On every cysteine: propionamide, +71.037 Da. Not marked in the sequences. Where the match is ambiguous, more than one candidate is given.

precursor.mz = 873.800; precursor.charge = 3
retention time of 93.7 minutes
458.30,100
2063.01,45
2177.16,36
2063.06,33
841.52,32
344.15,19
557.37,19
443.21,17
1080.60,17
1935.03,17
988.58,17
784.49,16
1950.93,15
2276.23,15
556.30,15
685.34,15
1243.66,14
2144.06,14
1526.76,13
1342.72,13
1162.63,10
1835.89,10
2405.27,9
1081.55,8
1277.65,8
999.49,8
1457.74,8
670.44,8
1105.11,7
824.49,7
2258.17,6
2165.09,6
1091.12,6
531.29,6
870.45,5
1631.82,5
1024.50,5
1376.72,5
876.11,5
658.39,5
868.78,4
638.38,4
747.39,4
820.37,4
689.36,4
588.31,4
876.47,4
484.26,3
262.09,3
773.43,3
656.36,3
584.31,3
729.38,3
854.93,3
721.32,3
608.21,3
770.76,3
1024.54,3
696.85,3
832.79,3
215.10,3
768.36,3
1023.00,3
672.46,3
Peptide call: DVEVLEGKPIYVDCFGNLVPLTK (prob. 99%)
Modifications: only the fixed ones
Formula: C120H191N27O36S
Calculated mass: 2618.3666 Da
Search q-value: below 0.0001
Protein: Ankyrin-2 (ANK2, Q01484)
Protein positions: 1372-1394
Taxon: Homo sapiens
Measured neutral mass: 2618.378 Da
Peak annotations:
458.30,y4
557.37,y5
670.44,y6
784.49,y7
841.52,y8
988.58,y9
1162.63,y10
1277.65,y11
1376.72,y12
1935.03,y17
2177.16,y19
2276.23,y20
2405.27,y21
215.10,b2
344.15,b3
443.21,b4
556.30,b5
685.34,b6
870.45,b8
484.26,b9++
1080.60,b10
1243.66,b11
1342.72,b12
1457.74,b13
729.38,b13++
1631.82,b14
1835.89,b16
2063.01,b18
1081.55,b19++
824.49,y8-NH3
1023.00,b18-H2O++
2144.06,b19-H2O
588.31,internal PIYVD

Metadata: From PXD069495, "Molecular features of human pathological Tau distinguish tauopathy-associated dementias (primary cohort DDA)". The sample was obtained from Homo sapiens. Conditions of this sample: material: cerebral cortex; clinical group: chronic traumatic encephalopathy; extract: sarkosyl-insoluble fraction. The protein sample was treated with trypsin for digestion. Acquired on timsTOF Pro.